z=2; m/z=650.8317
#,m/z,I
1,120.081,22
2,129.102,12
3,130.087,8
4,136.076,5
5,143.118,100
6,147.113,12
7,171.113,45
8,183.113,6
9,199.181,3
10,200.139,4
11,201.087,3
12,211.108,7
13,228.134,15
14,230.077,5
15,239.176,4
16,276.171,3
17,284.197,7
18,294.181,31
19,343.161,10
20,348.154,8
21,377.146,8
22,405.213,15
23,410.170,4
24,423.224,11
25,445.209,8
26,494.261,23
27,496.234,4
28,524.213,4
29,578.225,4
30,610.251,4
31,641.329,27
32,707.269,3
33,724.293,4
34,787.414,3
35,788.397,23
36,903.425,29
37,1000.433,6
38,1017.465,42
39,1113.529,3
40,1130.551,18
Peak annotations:
147.113 → y1+
294.181 → y2+
423.224 → y3+
494.261 → y4+
641.329 → y5+
788.397 → y6+
903.425 → y7+
1017.465 → y8+
1130.551 → y9+
171.113 → b2+
284.197 → b3+
129.102 → y1-H2O+
130.087 → y1-NH3+
276.171 → y2-H2O+
405.213 → y3-H2O+
1000.433 → y8-NH3+
1113.529 → y9-NH3+
143.118 → a2+
200.139 → int(LN-CO)
201.087 → int(AE)
228.134 → int(LN)
230.077 → int(ND)
343.161 → int(LND)
348.154 → int(FAE)
377.146 → int(NDF)
410.170 → int(DFF)
524.213 → int(NDFF)
120.081 → Imm-F
Possible identities:
  GILNDFFAEFK (secure, 99%)
Mods: none | Calculated monoisotopic mass: 1299.6499 Da | Error: -0.8 ppm | Matched intensity: 90% | Cleavages seen: 9 of 10 | Observed mass: 1299.649 Da | Residues whose order the peaks leave open: G1-I2

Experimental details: The sample was sourced from Maribacter sp. MAR_2009_72. Sample details: strain: MAR_2009_72 (DSM 29384); material: cells; medium: HaHa_100V with 0.3 g/L casamino acids; treatment: galactose; dose: 2 g/L; time: harvest at OD600 0.25. Enzyme used for proteolysis: trypsin. Instrument and fragmentation method: Q Exactive HF, HCD.